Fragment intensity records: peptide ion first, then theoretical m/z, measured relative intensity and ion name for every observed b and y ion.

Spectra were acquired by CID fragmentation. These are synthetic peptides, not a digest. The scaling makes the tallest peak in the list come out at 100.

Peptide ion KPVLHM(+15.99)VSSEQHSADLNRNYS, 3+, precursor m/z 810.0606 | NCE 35
{325.223, 4} [b3] / {438.307, 15} [b4] / {454.755, 4} [b8(2+)] / {539.257, 12} [y4] / {562.792, 4} [b10(2+)] /
{575.366, 17} [b5] / {588.773, 19} [y10(2+)] / {626.821, 10} [b11(2+)] / {652.803, 15} [y11(2+)] / {653.300, 29} [y5] /
{695.351, 48} [b12(2+)] / {717.324, 10} [y12(2+)] / {722.402, 10} [b6] / {738.867, 52} [b13(2+)] / {760.840, 25} [y13(2+)] /
{766.384, 100} [y6] / {774.385, 23} [b14(2+)] / {821.470, 6} [b7] / {831.899, 50} [b15(2+)] / {853.890, 15} [y15(2+)] /
{881.411, 31} [y7] / {888.441, 19} [b16(2+)] / {908.502, 4} [b8] / {927.408, 21} [y16(2+)] / {945.462, 8} [b17(2+)] /
{952.448, 54} [y8] / {995.937, 44} [y17(2+)] / {1023.513, 6} [b18(2+)] / {1039.480, 83} [y9] / {1052.479, 33} [y18(2+)] /
{1080.534, 10} [b19(2+)] / {1102.013, 27} [y19(2+)] / {1124.577, 25} [b10] / {1150.540, 23} [y20(2+)] / {1162.066, 6} [b20(2+)] /
{1176.539, 21} [y10] / {1252.635, 19} [b11] / {1304.598, 2} [y11]

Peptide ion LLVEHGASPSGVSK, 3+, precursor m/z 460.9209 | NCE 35
{227.175, 9} [b2] / {287.663, 3} [y6(2+)] / {331.179, 1} [y7(2+)] / {390.235, 1} [y4] / {404.222, 2} [b8(2+)] /
{455.286, 3} [b4] / {528.259, 4} [y11(2+)] / {574.320, 3} [y6] / {577.794, 100} [y12(2+)] / {634.336, 14} [y13(2+)] /
{661.352, 2} [y7]

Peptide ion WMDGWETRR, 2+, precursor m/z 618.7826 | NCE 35
{175.119, 2} [y1] / {331.220, 1} [y2] / {374.198, 2} [y5(2+)] / {402.709, 100} [y6(2+)] / {432.268, 6} [y3] /
{433.154, 2} [b3] / {460.223, 6} [y7(2+)] / {490.175, 1} [b4] / {525.743, 3} [y8(2+)] / {531.727, 1} [b8(2+)] /
{561.310, 4} [y4] / {676.255, 1} [b5] / {747.390, 2} [y5] / {804.411, 2} [y6] / {805.297, 4} [b6] /
{919.438, 1} [y7] / {1062.446, 5} [b8]